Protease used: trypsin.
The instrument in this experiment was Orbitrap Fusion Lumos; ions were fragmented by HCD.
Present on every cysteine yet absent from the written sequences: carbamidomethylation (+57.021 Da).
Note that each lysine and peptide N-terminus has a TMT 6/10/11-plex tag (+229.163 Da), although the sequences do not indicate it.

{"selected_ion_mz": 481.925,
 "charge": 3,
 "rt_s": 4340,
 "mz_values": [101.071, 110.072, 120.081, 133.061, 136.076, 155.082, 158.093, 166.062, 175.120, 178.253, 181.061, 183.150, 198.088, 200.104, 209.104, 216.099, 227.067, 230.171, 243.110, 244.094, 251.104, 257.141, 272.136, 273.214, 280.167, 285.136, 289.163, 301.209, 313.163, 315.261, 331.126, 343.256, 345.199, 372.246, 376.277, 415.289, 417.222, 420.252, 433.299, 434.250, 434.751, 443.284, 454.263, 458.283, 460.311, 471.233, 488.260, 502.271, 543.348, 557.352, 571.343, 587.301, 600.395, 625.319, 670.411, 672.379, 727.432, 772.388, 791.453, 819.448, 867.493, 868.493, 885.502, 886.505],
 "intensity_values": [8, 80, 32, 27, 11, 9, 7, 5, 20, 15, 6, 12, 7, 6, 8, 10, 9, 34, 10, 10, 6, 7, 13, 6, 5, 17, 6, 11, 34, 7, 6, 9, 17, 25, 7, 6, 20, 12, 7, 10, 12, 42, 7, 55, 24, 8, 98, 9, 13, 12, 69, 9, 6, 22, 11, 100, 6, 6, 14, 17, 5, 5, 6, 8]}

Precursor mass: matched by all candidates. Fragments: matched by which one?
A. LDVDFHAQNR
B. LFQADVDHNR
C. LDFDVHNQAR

A - LDVDFHAQNR. Matched b and y fragment ions: 12 for A, 3 for B and 7 for C.

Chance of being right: 99%
Peak identities: 175.120 is y1, 289.163 is y2, 417.222 is y3, 488.260 is y4, 625.319 is y5, 313.163 is y5^2, 772.388 is y6, 343.256 is b1, 458.283 is b2, 557.352 is b3, 672.379 is b4, 819.448 is b5, 158.093 is y1-NH3, 272.136 is y2-NH3, 471.233 is y4-NH3, 315.261 is a1, 791.453 is a5, 200.104 is int(AQ), 209.104 is int(HA), 243.110 is int(QN), 257.141 is int(FH-CO), 285.136 is int(FH), 101.071 is imm(Q), 110.072 is imm(H), 120.081 is imm(F), 230.171 is cleaved tag